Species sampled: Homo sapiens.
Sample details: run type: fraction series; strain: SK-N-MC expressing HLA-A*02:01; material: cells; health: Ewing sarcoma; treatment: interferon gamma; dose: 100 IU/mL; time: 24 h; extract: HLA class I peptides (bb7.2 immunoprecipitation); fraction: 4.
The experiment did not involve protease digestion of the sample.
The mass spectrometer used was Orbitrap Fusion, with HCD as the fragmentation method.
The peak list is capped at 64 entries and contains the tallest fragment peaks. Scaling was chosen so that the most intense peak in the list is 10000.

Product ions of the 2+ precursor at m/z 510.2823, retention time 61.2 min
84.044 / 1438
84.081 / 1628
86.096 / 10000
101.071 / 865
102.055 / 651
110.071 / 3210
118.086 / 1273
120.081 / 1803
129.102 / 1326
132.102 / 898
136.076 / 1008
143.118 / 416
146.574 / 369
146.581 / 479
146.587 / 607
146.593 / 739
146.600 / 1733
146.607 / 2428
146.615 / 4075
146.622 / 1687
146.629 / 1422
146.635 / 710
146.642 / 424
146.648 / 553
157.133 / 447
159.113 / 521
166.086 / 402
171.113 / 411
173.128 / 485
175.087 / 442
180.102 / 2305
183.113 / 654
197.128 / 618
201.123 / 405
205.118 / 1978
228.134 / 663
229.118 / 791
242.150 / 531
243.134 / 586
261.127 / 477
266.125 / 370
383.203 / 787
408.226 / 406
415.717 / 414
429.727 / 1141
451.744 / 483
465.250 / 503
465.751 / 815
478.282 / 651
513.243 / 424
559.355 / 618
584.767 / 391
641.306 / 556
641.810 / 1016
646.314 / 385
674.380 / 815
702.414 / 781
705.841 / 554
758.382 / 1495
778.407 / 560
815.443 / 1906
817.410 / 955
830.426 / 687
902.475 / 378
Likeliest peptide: M(+15.99)GLERLVSV
How sure: 90%
Modifications: oxidation on M1 | Formula: C43H78N12O14S | Precursor error: +1.9 ppm | Protein: Alanine--tRNA ligase, cytoplasmic (AARS1, P49588) | Taxon: Homo sapiens | Residues the ladder does not order: M1-L3, E4-V7
Fragment ions:
84.044 / 1438 (imm E-18)
84.081 / 1628 (?)
86.096 / 10000 (imm L/I)
101.071 / 865 (?)
102.055 / 651 (imm E)
110.071 / 3210 (?)
118.086 / 1273 (y1)
120.081 / 1803 (?)
129.102 / 1326 (?)
132.102 / 898 (?)
136.076 / 1008 (?)
143.118 / 416 (?)
146.574 / 369 (?)
146.581 / 479 (?)
146.587 / 607 (?)
146.593 / 739 (?)
146.600 / 1733 (?)
146.607 / 2428 (?)
146.615 / 4075 (?)
146.622 / 1687 (?)
146.629 / 1422 (?)
146.635 / 710 (?)
146.642 / 424 (?)
146.648 / 553 (?)
157.133 / 447 (?)
159.113 / 521 (?)
166.086 / 402 (?)
171.113 / 411 (?)
173.128 / 485 (?)
175.087 / 442 (?)
180.102 / 2305 (?)
183.113 / 654 (?)
197.128 / 618 (?)
201.123 / 405 (?)
205.118 / 1978 (y2)
228.134 / 663 (?)
229.118 / 791 (?)
242.150 / 531 (?)
243.134 / 586 (?)
261.127 / 477 (?)
266.125 / 370 (?)
383.203 / 787 (?)
408.226 / 406 (b7^2)
415.717 / 414 (?)
429.727 / 1141 (?)
451.744 / 483 (b8^2)
465.250 / 503 (?)
465.751 / 815 (?)
478.282 / 651 (parent-64^2)
513.243 / 424 (?)
559.355 / 618 (?)
584.767 / 391 (?)
641.306 / 556 (?)
641.810 / 1016 (?)
646.314 / 385 (?)
674.380 / 815 (?)
702.414 / 781 (y6)
705.841 / 554 (?)
758.382 / 1495 (?)
778.407 / 560 (?)
815.443 / 1906 (b7)
817.410 / 955 (?)
830.426 / 687 (?)
902.475 / 378 (b8)